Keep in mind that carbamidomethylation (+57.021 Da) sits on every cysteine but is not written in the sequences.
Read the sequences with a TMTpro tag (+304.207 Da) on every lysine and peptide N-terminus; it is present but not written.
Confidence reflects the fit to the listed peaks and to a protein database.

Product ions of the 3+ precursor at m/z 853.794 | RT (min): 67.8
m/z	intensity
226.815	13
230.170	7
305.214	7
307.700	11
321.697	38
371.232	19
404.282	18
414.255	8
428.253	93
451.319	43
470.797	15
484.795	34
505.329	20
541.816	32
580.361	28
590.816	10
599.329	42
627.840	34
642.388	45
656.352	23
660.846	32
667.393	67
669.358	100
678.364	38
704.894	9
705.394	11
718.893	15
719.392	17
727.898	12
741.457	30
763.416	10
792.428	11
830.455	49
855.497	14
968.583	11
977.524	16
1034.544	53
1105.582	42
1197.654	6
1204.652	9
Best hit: VTHVNLNDGTVAGFYSEK [0.99]
Calculated mass: 2558.3626 Da
Cleavages seen: 17 of 17
Protein match: Carbamoyl phosphate synthase small chain (carA, Q6MPJ7)
Protein positions: 306-323
Precursor neutral mass: 2558.360 Da
Order taken from the database: none
Fragment matches:
- 669.358: b10-H2O++
- 428.253: b5++
- 667.393: y3
- 1034.544: y6
- 830.455: y4
- 642.388: b3
- 451.319: y1
- 599.329: b8++
- 1105.582: y7
- 678.364: b10++
- 321.697: b3++
- 484.795: b6++
- 627.840: b9++
- 541.816: b7++
- 741.457: b4
- 580.361: y2
- 505.329: b2
- 371.232: b4++
- 404.282: b1
- 719.392: b11-H2O++ 13C
- 977.524: y5
- 718.893: b11-H2O++
- 855.497: b5
- 727.898: b11++
- 968.583: b6
- 590.816: b8-NH3++
- 763.416: b12++
- 1204.652: y8
- 305.214: whole tag
- 1197.654: b8

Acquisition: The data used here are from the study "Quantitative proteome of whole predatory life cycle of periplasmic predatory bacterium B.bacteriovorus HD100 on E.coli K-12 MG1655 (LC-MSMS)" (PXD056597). The sample was taken from Bdellovibrio bacteriovorus HD100. Sample conditions: strain: HD100 and K-12 MG1655; material: cell pellet; genotype: wild type; medium: Ca/HEPES buffer. The sample was digested using trypsin. The instrument was Orbitrap Fusion Lumos.